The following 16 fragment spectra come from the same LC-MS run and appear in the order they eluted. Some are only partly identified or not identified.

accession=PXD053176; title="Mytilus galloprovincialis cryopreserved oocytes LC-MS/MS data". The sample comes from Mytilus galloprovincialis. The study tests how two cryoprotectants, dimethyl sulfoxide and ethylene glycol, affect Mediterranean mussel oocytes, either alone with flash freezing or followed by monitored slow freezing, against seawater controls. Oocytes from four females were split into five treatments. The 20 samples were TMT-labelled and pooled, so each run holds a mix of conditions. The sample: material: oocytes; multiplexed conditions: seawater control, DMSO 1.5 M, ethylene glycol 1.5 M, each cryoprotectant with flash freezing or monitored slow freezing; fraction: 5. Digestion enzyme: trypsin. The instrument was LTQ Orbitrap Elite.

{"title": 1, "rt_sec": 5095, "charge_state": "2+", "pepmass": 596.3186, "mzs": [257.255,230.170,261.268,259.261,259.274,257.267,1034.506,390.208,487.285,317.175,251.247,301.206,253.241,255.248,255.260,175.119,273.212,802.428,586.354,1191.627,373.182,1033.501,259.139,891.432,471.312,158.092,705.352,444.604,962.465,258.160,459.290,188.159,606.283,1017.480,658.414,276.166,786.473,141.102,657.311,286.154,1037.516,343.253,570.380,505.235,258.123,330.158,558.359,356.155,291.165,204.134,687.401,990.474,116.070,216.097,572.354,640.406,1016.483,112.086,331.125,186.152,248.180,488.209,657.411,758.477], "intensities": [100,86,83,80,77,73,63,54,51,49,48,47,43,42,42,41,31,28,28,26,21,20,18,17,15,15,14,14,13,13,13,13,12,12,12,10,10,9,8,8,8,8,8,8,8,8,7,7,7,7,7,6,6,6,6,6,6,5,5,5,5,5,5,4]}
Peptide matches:
- [TMT6plex]-AWVTDNTR [0.99]
Chemical formula: C49[13C]4H83N14[15N]O16
Error: -1.7 ppm
Intensity explained: 36%
Precursor neutral mass: 1190.623 Da
Identified fragments: 175.119 [y1]; 276.166 [y2]; 390.208 [y3]; 505.235 [y4]; 606.283 [y5]; 705.352 [y6]; 891.432 [y7]; 301.206 [b1]; 487.285 [b2]; 586.354 [b3]; 687.401 [b4]; 802.428 [b5]; 158.092 [y1-NH3]; 259.139 [y2-NH3]; 373.182 [y3-NH3]; 488.209 [y4-NH3]; 273.212 [a1]; 459.290 [a2]; 558.359 [a3]; 1191.627 [parent]; 331.125 [int TDN]; 112.086 [imm. R-NH3]; 230.170 [cleaved tag]

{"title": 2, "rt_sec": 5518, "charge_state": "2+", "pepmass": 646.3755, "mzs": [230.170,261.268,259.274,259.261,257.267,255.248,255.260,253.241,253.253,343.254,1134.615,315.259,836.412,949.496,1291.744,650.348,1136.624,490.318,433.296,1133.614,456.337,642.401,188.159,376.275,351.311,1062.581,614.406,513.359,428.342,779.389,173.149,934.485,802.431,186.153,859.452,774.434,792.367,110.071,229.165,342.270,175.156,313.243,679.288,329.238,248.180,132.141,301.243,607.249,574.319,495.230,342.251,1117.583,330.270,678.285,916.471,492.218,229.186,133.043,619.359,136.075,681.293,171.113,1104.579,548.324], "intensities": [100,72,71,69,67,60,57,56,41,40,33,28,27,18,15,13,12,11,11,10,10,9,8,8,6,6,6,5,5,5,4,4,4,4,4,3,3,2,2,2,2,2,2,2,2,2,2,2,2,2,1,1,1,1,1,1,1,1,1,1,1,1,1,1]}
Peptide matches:
- [TMT6plex]-LIGEC[Carbamidomethyl]GGK[TMT6plex] [0.99]
Chemical formula: C50[13C]8H100N12[15N]2O16S
Error: -0.5 ppm
Intensity explained: 34%
Precursor neutral mass: 1290.736 Da
Identified fragments: 376.275 [y1]; 433.296 [y2]; 490.318 [y3]; 650.348 [y4]; 779.389 [y5]; 836.412 [y6]; 949.496 [y7]; 343.254 [b1]; 456.337 [b2]; 513.359 [b3]; 642.401 [b4]; 802.431 [b5]; 859.452 [b6]; 916.471 [b7]; 315.259 [a1]; 428.342 [a2]; 614.406 [a4]; 774.434 [a5]; 1291.744 [parent]; 133.043 [imm. C(cam)]; 230.170 [cleaved tag]

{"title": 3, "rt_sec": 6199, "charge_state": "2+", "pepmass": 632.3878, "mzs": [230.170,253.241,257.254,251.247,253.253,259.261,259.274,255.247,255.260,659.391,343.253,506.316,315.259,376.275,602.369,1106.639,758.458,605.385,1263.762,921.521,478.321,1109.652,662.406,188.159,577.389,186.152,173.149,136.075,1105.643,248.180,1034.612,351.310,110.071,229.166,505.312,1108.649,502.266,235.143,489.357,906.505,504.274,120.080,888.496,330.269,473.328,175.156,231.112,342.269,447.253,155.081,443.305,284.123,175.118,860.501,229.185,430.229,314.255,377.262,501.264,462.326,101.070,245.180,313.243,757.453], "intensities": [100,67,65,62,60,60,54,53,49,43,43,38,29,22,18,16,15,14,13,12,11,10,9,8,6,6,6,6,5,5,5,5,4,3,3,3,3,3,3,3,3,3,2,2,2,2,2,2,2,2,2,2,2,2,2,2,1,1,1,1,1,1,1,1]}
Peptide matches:
- [TMT6plex]-LYVGPEK[TMT6plex] [0.99]
Chemical formula: C54[13C]8H100N10[15N]2O15
Error: -2.3 ppm
Intensity explained: 40%
Precursor neutral mass: 1262.761 Da
Identified fragments: 376.275 [y1]; 505.312 [y2]; 602.369 [y3]; 659.391 [y4]; 758.458 [y5]; 921.521 [y6]; 343.253 [b1]; 506.316 [b2]; 605.385 [b3]; 662.406 [b4]; 888.496 [b6]; 315.259 [a1]; 478.321 [a2]; 577.389 [a3]; 860.501 [a6]; 1263.762 [parent]; 284.123 [int GPE]; 136.075 [imm. Y]; 230.170 [cleaved tag]

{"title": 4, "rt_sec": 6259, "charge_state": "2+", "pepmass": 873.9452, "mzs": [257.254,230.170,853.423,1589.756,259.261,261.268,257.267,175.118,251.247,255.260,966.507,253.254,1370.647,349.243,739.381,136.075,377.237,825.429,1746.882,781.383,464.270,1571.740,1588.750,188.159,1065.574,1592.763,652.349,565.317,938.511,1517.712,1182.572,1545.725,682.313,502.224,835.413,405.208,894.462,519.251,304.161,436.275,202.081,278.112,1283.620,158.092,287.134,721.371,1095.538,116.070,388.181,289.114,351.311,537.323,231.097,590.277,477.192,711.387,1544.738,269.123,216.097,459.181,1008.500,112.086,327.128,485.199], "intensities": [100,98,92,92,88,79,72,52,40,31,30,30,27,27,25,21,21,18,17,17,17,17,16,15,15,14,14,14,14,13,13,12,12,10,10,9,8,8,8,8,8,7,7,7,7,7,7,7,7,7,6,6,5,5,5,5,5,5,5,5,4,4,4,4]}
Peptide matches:
- [TMT6plex]-FSTSSNIVYNTER [0.99]
Chemical formula: C73[13C]4H120N19[15N]O26
Error: -1.6 ppm
Intensity explained: 49%
Precursor neutral mass: 1745.876 Da
Identified fragments: 175.118 [y1]; 304.161 [y2]; 405.208 [y3]; 519.251 [y4]; 682.313 [y5]; 781.383 [y6]; 894.462 [y7]; 1008.500 [y8]; 1095.538 [y9]; 1182.572 [y10]; 1283.620 [y11]; 1370.647 [y12]; 377.237 [b1]; 464.270 [b2]; 565.317 [b3]; 652.349 [b4]; 739.381 [b5]; 853.423 [b6]; 966.507 [b7]; 1065.574 [b8]; 158.092 [y1-NH3]; 287.134 [y2-NH3]; 388.181 [y3-NH3]; 502.224 [y4-NH3]; 721.371 [b5-H2O]; 835.413 [b6-H2O]; 349.243 [a1]; 436.275 [a2]; 537.323 [a3]; 711.387 [a5]; 825.429 [a6]; 938.511 [a7]; 1746.882 [parent]; 289.114 [int SSN]; 112.086 [imm. R-NH3]; 136.075 [imm. Y]; 230.170 [cleaved tag]

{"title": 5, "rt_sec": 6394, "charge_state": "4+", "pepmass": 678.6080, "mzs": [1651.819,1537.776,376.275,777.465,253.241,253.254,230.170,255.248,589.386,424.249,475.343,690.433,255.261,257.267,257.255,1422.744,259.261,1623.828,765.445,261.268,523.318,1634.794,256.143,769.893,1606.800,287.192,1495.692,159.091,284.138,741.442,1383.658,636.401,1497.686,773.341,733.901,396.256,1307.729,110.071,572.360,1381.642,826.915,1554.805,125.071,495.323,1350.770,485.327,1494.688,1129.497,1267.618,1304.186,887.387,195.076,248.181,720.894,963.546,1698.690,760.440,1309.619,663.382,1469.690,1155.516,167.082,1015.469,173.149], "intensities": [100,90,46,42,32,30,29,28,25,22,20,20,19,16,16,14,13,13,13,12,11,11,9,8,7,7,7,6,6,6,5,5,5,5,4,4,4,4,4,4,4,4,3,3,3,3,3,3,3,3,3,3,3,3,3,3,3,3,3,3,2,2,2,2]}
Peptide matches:
- [TMT6plex]-GHVLEIRGESDDNPWSTNVK[TMT6plex] [0.99]
Chemical formula: C112[13C]8H189N31[15N]2O38
Error: -1.9 ppm
Intensity explained: 65%
Precursor neutral mass: 2710.403 Da
Identified fragments: 376.275 [y1]; 475.343 [y2]; 589.386 [y3]; 690.433 [y4]; 777.465 [y5]; 963.546 [y6]; 287.192 [b1]; 424.249 [b2]; 523.318 [b3]; 636.401 [b4]; 765.445 [b5]; 1307.729 [b10]; 1422.744 [b11]; 1537.776 [b12]; 1651.819 [b13]; 572.360 [y3-NH3]; 760.440 [y5-NH3]; 1634.794 [b13-NH3]; 396.256 [a2]; 495.323 [a3]; 1623.828 [a13]; 256.143 [int PW-CO]; 284.138 [int PW]; 110.071 [imm. H]; 159.091 [imm. W]; 230.170 [cleaved tag]

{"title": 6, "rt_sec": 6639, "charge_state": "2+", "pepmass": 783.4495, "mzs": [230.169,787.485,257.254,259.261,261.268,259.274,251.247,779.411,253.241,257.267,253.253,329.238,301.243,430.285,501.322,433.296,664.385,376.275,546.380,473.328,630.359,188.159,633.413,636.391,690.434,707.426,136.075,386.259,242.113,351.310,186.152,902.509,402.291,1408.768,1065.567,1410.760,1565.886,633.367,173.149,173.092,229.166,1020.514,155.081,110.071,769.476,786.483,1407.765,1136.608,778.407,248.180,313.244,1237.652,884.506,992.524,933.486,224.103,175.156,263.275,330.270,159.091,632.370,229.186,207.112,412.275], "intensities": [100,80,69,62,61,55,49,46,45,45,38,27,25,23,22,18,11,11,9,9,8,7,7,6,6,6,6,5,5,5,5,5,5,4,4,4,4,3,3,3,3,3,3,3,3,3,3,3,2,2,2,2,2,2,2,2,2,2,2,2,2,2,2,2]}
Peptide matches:
- [TMT6plex]-VTAYDPGSLGK[TMT6plex] [0.99]
Chemical formula: C65[13C]8H118N14[15N]2O21
Error: -1.4 ppm
Intensity explained: 47%
Precursor neutral mass: 1564.884 Da
Identified fragments: 376.275 [y1]; 433.296 [y2]; 546.380 [y3]; 633.413 [y4]; 690.434 [y5]; 787.485 [y6]; 902.509 [y7]; 1065.567 [y8]; 1136.608 [y9]; 1237.652 [y10]; 329.238 [b1]; 430.285 [b2]; 501.322 [b3]; 664.385 [b4]; 779.411 [b5]; 933.486 [b7]; 1020.514 [b8]; 769.476 [y6-H2O]; 884.506 [y7-H2O]; 412.275 [b2-H2O]; 301.243 [a1]; 402.291 [a2]; 473.328 [a3]; 636.391 [a4]; 992.524 [a8]; 1565.886 [parent]; 224.103 [int PGS-H2O]; 242.113 [int PGS]; 136.075 [imm. Y]; 230.169 [cleaved tag]

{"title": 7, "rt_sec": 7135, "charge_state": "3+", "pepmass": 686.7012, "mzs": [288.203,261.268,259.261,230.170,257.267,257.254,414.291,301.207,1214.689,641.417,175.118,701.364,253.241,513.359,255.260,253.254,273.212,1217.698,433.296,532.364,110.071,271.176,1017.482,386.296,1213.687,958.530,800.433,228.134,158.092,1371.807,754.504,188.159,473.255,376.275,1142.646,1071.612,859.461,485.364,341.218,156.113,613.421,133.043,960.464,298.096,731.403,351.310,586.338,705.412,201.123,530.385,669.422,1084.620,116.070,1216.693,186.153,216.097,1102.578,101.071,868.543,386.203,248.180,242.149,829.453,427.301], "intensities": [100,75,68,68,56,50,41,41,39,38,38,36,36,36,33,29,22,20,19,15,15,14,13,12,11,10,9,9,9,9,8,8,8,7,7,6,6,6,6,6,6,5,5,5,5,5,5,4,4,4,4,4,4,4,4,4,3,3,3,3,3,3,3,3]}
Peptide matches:
- [TMT6plex]-ENLDVC[Carbamidomethyl]GIVC[Carbamidomethyl]HVGK[TMT6plex] [0.90]
Chemical formula: C82[13C]8H150N22[15N]2O26S2
Error: +0.7 ppm
Intensity explained: 19%
Precursor neutral mass: 2057.082 Da
Identified fragments: 376.275 [y1]; 433.296 [y2]; 532.364 [y3]; 669.422 [y4]; 829.453 [y5]; 473.255 [b2]; 586.338 [b3]; 701.364 [b4]; 800.433 [b5]; 960.464 [b6]; 1017.482 [b7]; 110.071 [imm. H]; 133.043 [imm. C(cam)]; 230.170 [cleaved tag]
Apparently also in the isolation window: [TMT6plex]-ALVQLNTDLR (2+), giving 175.118 [y1]; 288.203 [y2]; 414.291 [b2]; 513.359 [b3]; 641.417 [b4]; 731.403 [y6]; 754.504 [b5]; 859.461 [y7]; 868.543 [b6]; 958.530 [y8]; 1071.612 [y9]; 1084.620 [b8]

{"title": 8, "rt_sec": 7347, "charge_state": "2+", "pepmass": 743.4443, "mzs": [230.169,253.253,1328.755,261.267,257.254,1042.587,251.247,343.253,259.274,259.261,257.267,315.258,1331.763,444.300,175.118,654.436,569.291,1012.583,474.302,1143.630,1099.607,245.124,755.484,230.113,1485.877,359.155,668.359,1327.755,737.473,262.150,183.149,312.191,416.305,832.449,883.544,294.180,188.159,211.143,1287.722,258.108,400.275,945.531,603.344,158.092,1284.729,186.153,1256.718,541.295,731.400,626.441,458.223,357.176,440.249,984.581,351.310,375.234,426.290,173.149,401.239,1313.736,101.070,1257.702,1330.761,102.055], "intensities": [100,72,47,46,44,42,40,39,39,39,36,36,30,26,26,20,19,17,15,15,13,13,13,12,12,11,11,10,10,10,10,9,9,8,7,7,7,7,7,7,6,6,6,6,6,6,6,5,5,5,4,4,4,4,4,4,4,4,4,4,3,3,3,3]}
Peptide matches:
- [TMT6plex]-LTPLTQEVISR [0.99]
Chemical formula: C63[13C]4H117N16[15N]O20
Error: -1.7 ppm
Intensity explained: 51%
Precursor neutral mass: 1484.874 Da
Identified fragments: 175.118 [y1]; 262.150 [y2]; 375.234 [y3]; 474.302 [y4]; 603.344 [y5]; 731.400 [y6]; 832.449 [y7]; 945.531 [y8]; 1042.587 [y9]; 1143.630 [y10]; 343.253 [b1]; 444.300 [b2]; 654.436 [b4]; 755.484 [b5]; 883.544 [b6]; 1012.583 [b7]; 158.092 [y1-NH3]; 245.124 [y2-NH3]; 426.290 [b2-H2O]; 737.473 [b5-H2O]; 315.258 [a1]; 416.305 [a2]; 626.441 [a4]; 1485.877 [parent]; 294.180 [int TPL-H2O]; 312.191 [int TPL]; 357.176 [int QEV]; 359.155 [int TQE]; 440.249 [int PLTQ]; 458.223 [int TQEV]; 569.291 [int PLTQE]; 668.359 [int PLTQEV]; 101.070 [imm. Q]; 102.055 [imm. E]; 230.169 [cleaved tag]

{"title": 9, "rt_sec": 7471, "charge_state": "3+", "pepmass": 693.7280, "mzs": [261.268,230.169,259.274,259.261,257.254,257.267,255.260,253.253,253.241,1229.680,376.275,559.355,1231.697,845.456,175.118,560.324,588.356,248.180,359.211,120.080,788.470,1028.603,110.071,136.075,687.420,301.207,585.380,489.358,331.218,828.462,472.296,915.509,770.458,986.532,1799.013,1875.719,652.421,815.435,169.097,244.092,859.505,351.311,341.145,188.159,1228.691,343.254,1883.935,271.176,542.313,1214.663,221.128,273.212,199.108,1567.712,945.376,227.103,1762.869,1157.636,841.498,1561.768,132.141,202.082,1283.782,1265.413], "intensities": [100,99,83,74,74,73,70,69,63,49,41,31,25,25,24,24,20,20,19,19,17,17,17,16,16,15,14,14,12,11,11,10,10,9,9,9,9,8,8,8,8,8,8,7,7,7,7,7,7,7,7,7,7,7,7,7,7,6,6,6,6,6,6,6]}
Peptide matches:
- [TMT6plex]-ISTGVTAPENEVYIK[TMT6plex] [0.90]
Chemical formula: C88[13C]8H157N19[15N]2O29
Error: -2.1 ppm
Intensity explained: 19%
Precursor neutral mass: 2078.162 Da
Identified fragments: 376.275 [y1]; 489.358 [y2]; 652.421 [y3]; 343.254 [b1]; 588.356 [b4]; 687.420 [b5]; 788.470 [b6]; 859.505 [b7]; 770.458 [b6-H2O]; 841.498 [b7-H2O]; 136.075 [imm. Y]; 230.169 [cleaved tag]

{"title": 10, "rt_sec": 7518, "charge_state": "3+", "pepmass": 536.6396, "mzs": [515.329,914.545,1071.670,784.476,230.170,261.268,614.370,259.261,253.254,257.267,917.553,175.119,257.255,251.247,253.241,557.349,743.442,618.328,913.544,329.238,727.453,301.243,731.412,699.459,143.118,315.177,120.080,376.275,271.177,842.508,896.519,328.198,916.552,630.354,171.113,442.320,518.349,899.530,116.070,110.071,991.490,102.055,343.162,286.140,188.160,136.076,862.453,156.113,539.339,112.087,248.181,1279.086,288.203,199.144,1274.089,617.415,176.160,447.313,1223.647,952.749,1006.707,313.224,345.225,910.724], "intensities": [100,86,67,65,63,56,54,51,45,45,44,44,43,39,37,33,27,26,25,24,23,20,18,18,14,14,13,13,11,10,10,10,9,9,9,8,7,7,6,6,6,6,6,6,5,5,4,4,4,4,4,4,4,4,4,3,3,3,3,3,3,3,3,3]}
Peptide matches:
- [TMT6plex]-TATDLMEVAAK[TMT6plex] [0.90]
Chemical formula: C64[13C]8H124N14[15N]2O22S
Error: -2.2 ppm
Intensity explained: 12%
Precursor neutral mass: 1606.897 Da
Identified fragments: 376.275 [y1]; 447.313 [y2]; 518.349 [y3]; 617.415 [y4]; 618.328 [b4]; 731.412 [b5]; 862.453 [b6]; 991.490 [b7]; 102.055 [imm. E]; 230.170 [cleaved tag]

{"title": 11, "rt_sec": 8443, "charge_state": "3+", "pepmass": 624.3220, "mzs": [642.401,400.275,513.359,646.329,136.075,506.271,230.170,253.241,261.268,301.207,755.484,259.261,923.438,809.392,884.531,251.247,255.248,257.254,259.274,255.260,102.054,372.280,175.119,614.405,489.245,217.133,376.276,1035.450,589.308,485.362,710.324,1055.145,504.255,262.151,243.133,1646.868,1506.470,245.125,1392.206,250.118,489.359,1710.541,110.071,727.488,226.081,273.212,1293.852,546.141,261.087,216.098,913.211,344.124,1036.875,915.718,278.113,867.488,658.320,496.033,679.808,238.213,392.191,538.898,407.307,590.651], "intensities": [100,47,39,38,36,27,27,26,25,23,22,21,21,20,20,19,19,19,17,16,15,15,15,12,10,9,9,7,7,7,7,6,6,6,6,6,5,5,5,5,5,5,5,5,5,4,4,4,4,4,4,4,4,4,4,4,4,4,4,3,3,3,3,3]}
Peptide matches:
- [TMT6plex]-AVIELENYGM[Oxidation]PFSR [0.99]
Chemical formula: C81[13C]4H132N19[15N]O25S
Error: -3.0 ppm
Intensity explained: 65%
Precursor neutral mass: 1869.944 Da
Identified fragments: 175.119 [y1]; 262.151 [y2]; 506.271 [y4]; 710.324 [y6]; 679.808 [y11²⁺]; 301.207 [b1]; 400.275 [b2]; 513.359 [b3]; 642.401 [b4]; 755.484 [b5]; 884.531 [b6]; 245.125 [y2-NH3]; 392.191 [y3-NH3]; 489.245 [y4-NH3]; 589.308 [y5-CH4SO]; 646.329 [y6-CH4SO]; 809.392 [y7-CH4SO]; 923.438 [y8-CH4SO]; 273.212 [a1]; 372.280 [a2]; 485.362 [a3]; 614.405 [a4]; 727.488 [a5]; 243.133 [int IE]; 250.118 [int NY-CO]; 278.113 [int NY]; 102.054 [imm. E]; 136.075 [imm. Y]; 230.170 [cleaved tag]

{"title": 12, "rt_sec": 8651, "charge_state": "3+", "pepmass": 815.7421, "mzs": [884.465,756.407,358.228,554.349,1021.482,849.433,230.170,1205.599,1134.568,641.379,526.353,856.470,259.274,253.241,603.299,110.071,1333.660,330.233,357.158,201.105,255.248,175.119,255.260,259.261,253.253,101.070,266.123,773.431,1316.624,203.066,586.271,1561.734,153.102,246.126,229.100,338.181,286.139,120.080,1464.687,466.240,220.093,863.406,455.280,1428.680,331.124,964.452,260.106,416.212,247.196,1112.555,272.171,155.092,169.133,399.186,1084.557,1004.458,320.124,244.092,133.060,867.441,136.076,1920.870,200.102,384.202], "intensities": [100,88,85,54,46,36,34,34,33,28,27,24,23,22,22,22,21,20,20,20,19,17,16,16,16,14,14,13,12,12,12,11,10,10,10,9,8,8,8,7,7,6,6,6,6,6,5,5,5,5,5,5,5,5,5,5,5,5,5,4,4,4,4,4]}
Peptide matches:
- [TMT6plex]-QPVSDQPMQALGDFVHQYR [0.99]
Chemical formula: C105[13C]4H166N29[15N]O32S
Error: -2.7 ppm
Intensity explained: 80%
Precursor neutral mass: 2444.204 Da
Identified fragments: 175.119 [y1]; 338.181 [y2]; 466.240 [y3]; 603.299 [y4]; 849.433 [y6]; 964.452 [y7]; 1021.482 [y8]; 1134.568 [y9]; 1205.599 [y10]; 1333.660 [y11]; 358.228 [b1]; 455.280 [b2]; 554.349 [b3]; 641.379 [b4]; 756.407 [b5]; 884.465 [b6]; 1112.555 [b8]; 586.271 [y4-NH3]; 1004.458 [y8-NH3]; 1316.624 [y11-NH3]; 867.441 [b6-NH3]; 330.233 [a1]; 526.353 [a3]; 856.470 [a6]; 1084.557 [a8]; 200.102 [int QA]; 201.105 [int PM-CO]; 203.066 [int SD]; 229.100 [int PM]; 244.092 [int DQ]; 260.106 [int MQ]; 266.123 [int HQ]; 286.139 [int LGD]; 320.124 [int GDF]; 331.124 [int SDQ]; 357.158 [int QPM]; 384.202 [int FVH]; 399.186 [int PVSD]; 101.070 [imm. Q]; 110.071 [imm. H]; 120.080 [imm. F]; 136.076 [imm. Y]; 230.170 [cleaved tag]

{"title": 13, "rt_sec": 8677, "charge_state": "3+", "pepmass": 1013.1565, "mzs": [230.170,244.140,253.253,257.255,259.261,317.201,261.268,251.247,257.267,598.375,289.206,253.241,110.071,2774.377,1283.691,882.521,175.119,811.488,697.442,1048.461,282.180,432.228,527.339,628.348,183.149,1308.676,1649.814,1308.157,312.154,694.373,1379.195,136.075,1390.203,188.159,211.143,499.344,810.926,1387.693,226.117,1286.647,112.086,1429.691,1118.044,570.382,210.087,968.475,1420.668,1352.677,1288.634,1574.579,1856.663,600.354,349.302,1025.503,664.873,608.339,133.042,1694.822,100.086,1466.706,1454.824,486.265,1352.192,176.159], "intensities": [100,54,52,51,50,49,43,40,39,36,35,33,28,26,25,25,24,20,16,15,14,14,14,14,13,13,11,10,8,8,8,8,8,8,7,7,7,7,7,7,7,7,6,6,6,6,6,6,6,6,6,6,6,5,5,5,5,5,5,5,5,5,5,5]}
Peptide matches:
- [TMT6plex]-SDPVMC[Carbamidomethyl]EHLPVDYGLQSWC[Carbamidomethyl]TGK[TMT6plex] [0.60]
Precursor neutral mass: 3036.448 Da
Identified fragments: 694.373 [y4]; 317.201 [b1]; 432.228 [b2]; 628.348 [b4]; 1048.461 [b7]; 289.206 [a1]; 600.354 [a4]; 110.071 [imm. H]; 133.042 [imm. C(cam)]; 136.075 [imm. Y]; 230.170 [cleaved tag]

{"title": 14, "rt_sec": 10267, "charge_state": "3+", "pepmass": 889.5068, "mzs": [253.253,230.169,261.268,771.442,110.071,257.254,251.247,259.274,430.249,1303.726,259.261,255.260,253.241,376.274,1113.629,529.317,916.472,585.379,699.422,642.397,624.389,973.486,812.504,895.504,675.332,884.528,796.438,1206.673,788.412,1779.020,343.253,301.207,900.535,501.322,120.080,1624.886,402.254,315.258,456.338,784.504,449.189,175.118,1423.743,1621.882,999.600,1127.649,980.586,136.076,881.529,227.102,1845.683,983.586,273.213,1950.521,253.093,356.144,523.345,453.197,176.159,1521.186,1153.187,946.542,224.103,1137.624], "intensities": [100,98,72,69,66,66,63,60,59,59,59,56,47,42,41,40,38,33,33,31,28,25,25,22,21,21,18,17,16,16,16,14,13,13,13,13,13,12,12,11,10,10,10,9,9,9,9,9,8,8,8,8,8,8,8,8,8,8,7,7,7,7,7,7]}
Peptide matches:
- [TMT6plex]-LLENLSVDHLPPEEIITHVLR [0.99]
Chemical formula: C118[13C]4H201N30[15N]O35
Error: -0.8 ppm
Intensity explained: 27%
Precursor neutral mass: 2665.499 Da
Identified fragments: 175.118 [y1]; 980.586 [y8]; 1206.673 [y10]; 1303.726 [y11]; 343.253 [b1]; 456.338 [b2]; 585.379 [b3]; 699.422 [b4]; 812.504 [b5]; 1113.629 [b8]; 881.529 [b6-H2O]; 315.258 [a1]; 356.144 [int PEE]; 453.197 [int PPEE]; 110.071 [imm. H]; 230.169 [cleaved tag]
Apparently also in the isolation window: [TMT6plex]-AEVLEIVGDTFK[TMT6plex] (2+), giving 376.274 [y1]; 430.249 [b2]; 523.345 [y2]; 529.317 [b3]; 624.389 [y3]; 642.397 [b4]; 771.442 [b5]; 796.438 [y5]; 884.528 [b6]; 895.504 [y6]; 1137.624 [y8]

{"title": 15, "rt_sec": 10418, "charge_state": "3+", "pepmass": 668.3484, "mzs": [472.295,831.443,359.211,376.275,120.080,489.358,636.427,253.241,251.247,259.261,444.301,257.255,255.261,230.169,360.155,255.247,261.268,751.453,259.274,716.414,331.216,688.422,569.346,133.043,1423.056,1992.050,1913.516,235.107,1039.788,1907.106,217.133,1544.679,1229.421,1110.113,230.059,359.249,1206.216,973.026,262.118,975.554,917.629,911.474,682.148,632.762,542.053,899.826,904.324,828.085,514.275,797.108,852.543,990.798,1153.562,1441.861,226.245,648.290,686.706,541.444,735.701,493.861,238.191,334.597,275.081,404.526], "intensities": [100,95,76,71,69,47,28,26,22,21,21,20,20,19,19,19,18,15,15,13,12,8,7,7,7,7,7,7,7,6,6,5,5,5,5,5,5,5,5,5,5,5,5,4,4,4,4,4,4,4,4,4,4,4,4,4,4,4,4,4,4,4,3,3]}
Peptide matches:
- [TMT6plex]-EIPFDFNC[Carbamidomethyl]DFIK[TMT6plex] [0.99]
Chemical formula: C88[13C]8H141N17[15N]2O25S
Error: -2.1 ppm
Intensity explained: 65%
Precursor neutral mass: 2002.023 Da
Identified fragments: 376.275 [y1]; 489.358 [y2]; 636.427 [y3]; 751.453 [y4]; 359.211 [b1]; 472.295 [b2]; 569.346 [b3]; 716.414 [b4]; 831.443 [b5]; 359.249 [y1-NH3]; 331.216 [a1]; 444.301 [a2]; 688.422 [a4]; 262.118 [int FN]; 275.081 [int NC[Carbamidomethyl]]; 360.155 [int PFD]; 120.080 [imm. F]; 133.043 [imm. C(cam)]; 230.169 [cleaved tag]

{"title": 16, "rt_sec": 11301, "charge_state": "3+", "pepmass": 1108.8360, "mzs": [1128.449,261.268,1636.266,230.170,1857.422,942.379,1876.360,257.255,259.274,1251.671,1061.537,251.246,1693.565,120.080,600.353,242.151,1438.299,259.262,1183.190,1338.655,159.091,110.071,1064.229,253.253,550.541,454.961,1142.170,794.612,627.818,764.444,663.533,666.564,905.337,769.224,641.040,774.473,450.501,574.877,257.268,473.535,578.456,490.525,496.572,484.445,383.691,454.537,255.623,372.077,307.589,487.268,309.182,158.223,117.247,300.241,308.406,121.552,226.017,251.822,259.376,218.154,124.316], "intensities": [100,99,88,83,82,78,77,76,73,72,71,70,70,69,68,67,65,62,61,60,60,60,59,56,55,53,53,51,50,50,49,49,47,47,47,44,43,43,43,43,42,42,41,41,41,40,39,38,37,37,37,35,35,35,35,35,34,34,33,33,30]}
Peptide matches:
- [TMT6plex]-EQIPNYSFWQDFGNLQADGC[Carbamidomethyl]NYLC[Carbamidomethyl]R [0.60]
Precursor neutral mass: 3323.486 Da
Identified fragments: 942.379 [y7]; 1128.449 [y9]; 487.268 [b2]; 600.353 [b3]; 1061.537 [b7]; 120.080 [imm. F]; 159.091 [imm. W]; 230.170 [cleaved tag]